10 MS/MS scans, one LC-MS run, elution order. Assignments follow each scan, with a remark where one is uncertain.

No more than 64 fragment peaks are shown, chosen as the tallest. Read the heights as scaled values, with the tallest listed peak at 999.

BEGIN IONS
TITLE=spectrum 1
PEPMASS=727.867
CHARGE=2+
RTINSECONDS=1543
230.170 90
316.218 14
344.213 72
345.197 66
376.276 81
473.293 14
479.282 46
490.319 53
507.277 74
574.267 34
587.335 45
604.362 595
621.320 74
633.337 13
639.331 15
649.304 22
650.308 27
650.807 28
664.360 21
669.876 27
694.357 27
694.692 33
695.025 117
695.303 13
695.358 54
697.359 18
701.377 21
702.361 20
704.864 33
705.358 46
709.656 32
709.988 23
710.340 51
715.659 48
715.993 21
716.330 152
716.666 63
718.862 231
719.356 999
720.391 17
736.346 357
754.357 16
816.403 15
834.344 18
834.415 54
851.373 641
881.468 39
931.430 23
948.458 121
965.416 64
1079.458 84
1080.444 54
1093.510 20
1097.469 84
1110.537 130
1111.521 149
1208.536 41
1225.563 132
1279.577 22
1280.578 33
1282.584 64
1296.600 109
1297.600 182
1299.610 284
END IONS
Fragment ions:
- 230.170: tag ion
- 316.218: a1
- 344.213: b1
- 376.276: y1
- 473.293: y2-17
- 479.282: a2
- 490.319: y2
- 507.277: b2
- 587.335: y3-17
- 604.362: y3
- 621.320: b3
- 701.377: y4-18
- 702.361: y4-17
- 718.862: precursor-18^2
- 719.356: precursor-17^2
- 736.346: b4
- 816.403: y5-18
- 834.344: b5-17
- 834.415: y5
- 851.373: b5
- 931.430: y6-17
- 948.458: y6
- 965.416: b6
- 1079.458: b7
- 1093.510: y7-18
- 1111.521: y7
Best candidate: (tmt)-NYNDDNNK(tmt)
Certainty: 0.98
Close rivals: none close

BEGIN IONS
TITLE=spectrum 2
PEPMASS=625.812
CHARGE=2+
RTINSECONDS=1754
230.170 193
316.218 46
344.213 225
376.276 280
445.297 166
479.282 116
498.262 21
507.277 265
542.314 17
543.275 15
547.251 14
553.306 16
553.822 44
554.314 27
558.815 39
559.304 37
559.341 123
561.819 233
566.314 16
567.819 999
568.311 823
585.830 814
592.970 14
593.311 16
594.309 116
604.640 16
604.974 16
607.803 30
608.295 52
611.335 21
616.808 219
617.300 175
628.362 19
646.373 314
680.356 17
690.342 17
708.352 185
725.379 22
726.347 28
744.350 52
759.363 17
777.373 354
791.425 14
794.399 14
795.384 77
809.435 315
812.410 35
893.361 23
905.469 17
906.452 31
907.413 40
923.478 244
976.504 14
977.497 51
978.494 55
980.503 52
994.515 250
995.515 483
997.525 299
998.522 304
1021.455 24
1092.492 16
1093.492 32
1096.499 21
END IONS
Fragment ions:
- 230.170: tag ion
- 376.276: y1
- 445.297: y2-98
- 479.282: a3
- 507.277: b3
- 543.275: y2
- 559.341: y4-98
- 566.314: a4
- 594.309: b4
- 616.808: precursor-18^2
- 617.300: precursor-17^2
- 646.373: y5-98
- 680.356: a6
- 690.342: b6-18
- 708.352: b6
- 744.350: y5
- 777.373: b7-98
Best candidate: (tmt)-YGGSGGS(ph)K(tmt)
Certainty: 0.40
Close rivals: none close

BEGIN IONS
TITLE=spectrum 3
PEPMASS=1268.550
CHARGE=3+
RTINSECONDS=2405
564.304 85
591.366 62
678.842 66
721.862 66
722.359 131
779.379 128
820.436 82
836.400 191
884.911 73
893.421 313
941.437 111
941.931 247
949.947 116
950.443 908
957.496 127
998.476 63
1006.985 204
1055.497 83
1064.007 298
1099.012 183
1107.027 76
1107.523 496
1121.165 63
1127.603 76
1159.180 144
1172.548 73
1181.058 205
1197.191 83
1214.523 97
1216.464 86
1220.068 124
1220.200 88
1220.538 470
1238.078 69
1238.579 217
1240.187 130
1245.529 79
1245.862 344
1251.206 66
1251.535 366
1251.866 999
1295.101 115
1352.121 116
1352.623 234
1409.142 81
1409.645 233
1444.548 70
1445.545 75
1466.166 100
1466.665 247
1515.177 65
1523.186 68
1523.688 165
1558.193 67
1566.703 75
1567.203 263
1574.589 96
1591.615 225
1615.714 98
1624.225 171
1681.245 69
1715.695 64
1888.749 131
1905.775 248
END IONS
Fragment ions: none made
Best candidate: none found

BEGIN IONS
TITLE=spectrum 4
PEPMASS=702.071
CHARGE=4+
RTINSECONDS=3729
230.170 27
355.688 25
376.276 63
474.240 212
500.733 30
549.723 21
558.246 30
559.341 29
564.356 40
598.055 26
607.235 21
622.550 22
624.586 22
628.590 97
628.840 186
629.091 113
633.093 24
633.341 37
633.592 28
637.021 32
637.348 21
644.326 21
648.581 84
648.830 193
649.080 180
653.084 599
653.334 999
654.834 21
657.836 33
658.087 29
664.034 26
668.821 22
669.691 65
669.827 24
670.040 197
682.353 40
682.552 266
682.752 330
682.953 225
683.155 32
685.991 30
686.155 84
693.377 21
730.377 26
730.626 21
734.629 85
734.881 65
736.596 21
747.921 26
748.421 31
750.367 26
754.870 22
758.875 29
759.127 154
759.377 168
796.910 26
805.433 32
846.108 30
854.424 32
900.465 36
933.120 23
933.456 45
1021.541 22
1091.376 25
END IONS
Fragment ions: none made
Best candidate: unidentified

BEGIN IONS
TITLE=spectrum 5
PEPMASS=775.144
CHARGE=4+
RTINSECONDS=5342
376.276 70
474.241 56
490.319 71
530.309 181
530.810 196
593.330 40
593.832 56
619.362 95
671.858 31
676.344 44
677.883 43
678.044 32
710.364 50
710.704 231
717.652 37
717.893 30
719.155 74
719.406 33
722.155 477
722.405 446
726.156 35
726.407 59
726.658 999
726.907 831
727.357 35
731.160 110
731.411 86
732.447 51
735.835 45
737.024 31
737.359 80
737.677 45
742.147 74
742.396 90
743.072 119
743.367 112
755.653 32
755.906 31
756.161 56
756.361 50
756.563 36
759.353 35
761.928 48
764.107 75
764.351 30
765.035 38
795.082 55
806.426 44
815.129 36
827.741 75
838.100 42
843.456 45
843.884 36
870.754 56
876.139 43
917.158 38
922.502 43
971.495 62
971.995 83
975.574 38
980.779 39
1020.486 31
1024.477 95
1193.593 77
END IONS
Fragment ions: none made
Best candidate: no confident match

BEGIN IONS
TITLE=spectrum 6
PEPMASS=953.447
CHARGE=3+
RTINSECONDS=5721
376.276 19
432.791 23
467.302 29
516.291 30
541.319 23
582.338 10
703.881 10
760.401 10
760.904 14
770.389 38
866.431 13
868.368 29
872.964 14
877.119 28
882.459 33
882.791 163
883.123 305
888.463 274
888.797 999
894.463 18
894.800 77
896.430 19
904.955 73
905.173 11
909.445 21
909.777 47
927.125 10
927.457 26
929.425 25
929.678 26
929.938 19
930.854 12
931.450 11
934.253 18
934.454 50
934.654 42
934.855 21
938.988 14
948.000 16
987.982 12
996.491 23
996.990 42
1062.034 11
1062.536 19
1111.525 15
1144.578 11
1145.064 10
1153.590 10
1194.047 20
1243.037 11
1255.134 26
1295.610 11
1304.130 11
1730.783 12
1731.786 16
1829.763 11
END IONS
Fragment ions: none made
Best candidate: none found

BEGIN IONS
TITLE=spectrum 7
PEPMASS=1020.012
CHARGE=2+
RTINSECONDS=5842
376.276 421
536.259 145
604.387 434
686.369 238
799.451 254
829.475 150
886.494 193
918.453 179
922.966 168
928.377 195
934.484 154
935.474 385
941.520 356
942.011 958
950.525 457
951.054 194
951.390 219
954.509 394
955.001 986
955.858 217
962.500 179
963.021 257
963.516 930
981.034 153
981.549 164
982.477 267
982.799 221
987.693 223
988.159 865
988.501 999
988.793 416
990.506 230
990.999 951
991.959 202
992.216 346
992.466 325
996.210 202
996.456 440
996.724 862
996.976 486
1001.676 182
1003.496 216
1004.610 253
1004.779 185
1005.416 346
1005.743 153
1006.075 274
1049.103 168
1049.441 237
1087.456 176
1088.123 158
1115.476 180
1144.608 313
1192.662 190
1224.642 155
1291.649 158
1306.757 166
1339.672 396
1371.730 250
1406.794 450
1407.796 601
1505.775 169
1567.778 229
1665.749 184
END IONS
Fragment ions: none made
Best candidate: no confident match

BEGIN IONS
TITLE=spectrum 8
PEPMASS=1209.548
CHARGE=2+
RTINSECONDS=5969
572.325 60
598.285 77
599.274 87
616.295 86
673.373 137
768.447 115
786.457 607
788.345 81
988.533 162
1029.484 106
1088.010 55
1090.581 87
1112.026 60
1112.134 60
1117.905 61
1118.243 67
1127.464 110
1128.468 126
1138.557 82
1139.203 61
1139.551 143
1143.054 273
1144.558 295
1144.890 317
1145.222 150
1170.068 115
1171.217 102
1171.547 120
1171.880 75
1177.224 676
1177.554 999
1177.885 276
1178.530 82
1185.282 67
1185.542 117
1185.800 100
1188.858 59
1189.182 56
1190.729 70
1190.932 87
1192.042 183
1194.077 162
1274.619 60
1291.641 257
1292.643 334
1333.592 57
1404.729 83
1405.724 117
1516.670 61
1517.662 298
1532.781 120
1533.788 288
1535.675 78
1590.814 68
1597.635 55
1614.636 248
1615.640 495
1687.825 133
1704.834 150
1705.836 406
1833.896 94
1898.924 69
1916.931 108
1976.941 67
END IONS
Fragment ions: none made
Best candidate: not identified

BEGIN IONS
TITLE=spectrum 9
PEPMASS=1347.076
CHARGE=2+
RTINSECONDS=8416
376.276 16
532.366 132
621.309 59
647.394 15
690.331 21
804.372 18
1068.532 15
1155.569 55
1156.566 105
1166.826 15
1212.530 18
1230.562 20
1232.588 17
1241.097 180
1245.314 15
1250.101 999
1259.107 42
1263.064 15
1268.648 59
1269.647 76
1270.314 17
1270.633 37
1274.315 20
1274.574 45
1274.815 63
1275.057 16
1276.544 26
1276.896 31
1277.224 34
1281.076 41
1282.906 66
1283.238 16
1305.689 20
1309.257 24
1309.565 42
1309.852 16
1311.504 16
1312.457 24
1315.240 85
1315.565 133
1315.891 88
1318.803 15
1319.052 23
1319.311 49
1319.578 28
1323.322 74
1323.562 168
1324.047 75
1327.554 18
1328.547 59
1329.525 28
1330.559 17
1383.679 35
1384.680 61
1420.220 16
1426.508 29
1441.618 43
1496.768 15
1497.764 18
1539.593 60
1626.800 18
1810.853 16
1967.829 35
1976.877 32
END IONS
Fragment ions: none made
Best candidate: none found

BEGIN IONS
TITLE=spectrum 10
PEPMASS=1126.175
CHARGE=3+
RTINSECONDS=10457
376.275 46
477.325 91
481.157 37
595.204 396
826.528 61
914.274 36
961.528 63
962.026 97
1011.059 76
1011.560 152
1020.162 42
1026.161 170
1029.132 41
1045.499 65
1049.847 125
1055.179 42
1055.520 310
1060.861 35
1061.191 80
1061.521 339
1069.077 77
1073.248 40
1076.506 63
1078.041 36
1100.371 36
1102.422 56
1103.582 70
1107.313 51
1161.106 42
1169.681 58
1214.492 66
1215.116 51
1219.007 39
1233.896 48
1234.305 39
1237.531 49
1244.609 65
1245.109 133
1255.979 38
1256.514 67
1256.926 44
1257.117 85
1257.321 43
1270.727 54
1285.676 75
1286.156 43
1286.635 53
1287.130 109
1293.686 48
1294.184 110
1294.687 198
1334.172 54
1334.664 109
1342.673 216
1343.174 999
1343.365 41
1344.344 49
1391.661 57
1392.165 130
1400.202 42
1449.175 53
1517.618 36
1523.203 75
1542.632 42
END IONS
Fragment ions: none made
Best candidate: none found

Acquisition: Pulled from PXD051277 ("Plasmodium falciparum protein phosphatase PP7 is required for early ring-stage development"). Biological source: Plasmodium falciparum 3D7. The study examines the role of the calcium-dependent phosphatase PP7 in asexual blood-stage Plasmodium falciparum using a rapamycin-inducible DiCre gene disruption line. Schizonts from vehicle (DMSO) and rapamycin-treated PP7-HA:loxP parasites (five replicates each) were pooled into one TMT10plex set for phosphoproteomics, so each run mixes both conditions. Cleaved with trypsin. Instrument and fragmentation method: Orbitrap Eclipse, CID.